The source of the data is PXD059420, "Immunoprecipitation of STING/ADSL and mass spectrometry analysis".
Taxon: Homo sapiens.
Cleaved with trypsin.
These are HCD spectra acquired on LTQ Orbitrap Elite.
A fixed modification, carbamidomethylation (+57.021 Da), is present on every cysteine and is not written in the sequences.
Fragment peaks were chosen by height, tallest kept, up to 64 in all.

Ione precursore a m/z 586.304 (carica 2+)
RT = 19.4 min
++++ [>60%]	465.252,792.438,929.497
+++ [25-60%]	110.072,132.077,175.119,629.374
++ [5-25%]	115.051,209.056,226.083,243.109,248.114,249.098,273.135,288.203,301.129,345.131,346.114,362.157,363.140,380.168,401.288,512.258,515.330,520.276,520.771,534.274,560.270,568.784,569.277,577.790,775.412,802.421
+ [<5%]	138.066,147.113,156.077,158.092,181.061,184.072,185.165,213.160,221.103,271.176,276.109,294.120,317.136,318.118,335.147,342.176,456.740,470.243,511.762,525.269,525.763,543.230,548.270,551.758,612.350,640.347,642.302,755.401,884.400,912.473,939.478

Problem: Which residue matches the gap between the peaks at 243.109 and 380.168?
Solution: The spacing of 137.059 matches histidine (H), whose residue mass is 137.059.

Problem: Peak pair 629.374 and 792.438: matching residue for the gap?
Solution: Gap of 163.064 observed, consistent with residue mass 163.063 for tyrosine (Y).

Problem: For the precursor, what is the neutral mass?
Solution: 1170.593 Da, the result of (m/z minus 1.00728) times 2.

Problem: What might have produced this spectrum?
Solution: NQHYNNLLR (0.99)

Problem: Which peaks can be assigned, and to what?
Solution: 175.12 [y1] | 288.20 [y2] | 401.29 [y3] | 515.33 [y4] | 629.37 [y5] | 792.44 [y6] | 929.50 [y7] | 465.25 [y7²⁺] | 243.11 [b2] | 380.17 [b3] | 543.23 [b4] | 884.40 [b7] | 158.09 [y1-NH3] | 271.18 [y2-NH3] | 612.35 [y5-NH3] | 775.41 [y6-NH3] | 912.47 [y7-NH3] | 456.74 [y7-NH3²⁺] | 520.77 [y8-NH3²⁺] | 226.08 [b2-NH3] | 362.16 [b3-H2O] | 363.14 [b3-NH3] | 577.79 [prec-NH3²⁺] | 273.14 [internal-HY-CO] | 301.13 [internal-HY] | 342.18 [internal-NNL] | 110.07 [imm(H)]

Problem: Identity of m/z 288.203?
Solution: m/z 288.203 is labelled y2, which refers to the last 2 residues (LR), charge 1+.